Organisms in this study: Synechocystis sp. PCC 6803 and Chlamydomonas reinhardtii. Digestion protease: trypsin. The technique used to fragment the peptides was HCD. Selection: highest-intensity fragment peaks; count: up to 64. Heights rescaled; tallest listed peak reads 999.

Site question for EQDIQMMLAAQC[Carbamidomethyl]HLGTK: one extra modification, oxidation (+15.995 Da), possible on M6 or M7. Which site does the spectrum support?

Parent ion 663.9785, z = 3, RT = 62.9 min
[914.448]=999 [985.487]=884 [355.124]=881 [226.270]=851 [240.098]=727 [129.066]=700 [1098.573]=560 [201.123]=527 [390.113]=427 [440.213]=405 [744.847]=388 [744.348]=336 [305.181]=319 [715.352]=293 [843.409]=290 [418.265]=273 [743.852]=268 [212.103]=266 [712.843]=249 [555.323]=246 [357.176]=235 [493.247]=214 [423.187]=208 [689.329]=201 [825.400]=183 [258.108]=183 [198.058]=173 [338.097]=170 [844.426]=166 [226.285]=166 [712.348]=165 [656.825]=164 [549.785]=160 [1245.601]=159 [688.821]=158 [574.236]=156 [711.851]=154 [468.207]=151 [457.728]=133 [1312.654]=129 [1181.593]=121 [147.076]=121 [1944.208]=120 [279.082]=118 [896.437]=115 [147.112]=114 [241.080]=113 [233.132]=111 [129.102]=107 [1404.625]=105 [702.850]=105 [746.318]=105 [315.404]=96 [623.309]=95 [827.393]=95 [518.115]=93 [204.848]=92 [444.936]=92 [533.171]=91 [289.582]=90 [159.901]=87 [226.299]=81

The modified site is M7, giving EQDIQMM[Oxidation]LAAQC[Carbamidomethyl]HLGTK. The modification must be on M7, not on M6, to fit y11(2+) at 623.309 and y11 at 1245.601.

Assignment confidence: 95%
Marked peaks:
- y1-H2O, 129.102
- y1, 147.112
- y4-NH3(2+), 201.123
- b2-H2O, 240.098
- b2-NH3, 241.080
- b2, 258.108
- internal-MM[Oxidation], 279.082
- y3, 305.181
- b3-H2O, 355.124
- internal-QDI, 357.176
- y4, 418.265
- y8(2+), 457.728
- b4-H2O, 468.207
- y9(2+), 493.247
- y10(2+), 549.785
- y5, 555.323
- y11(2+), 623.309
- y12-CH4SO(2+), 656.825
- y12(2+), 688.821
- y12(2+) 13C, 689.329
- y6, 715.352
- y13-H2O(2+), 743.852
- y13-NH3(2+), 744.348
- y13-NH3(2+) 13C, 744.847
- y7-H2O, 825.400
- y7, 843.409
- y8-H2O, 896.437
- y8, 914.448
- y9, 985.487
- y10, 1098.573
- y11, 1245.601
- y12-CH4SO, 1312.654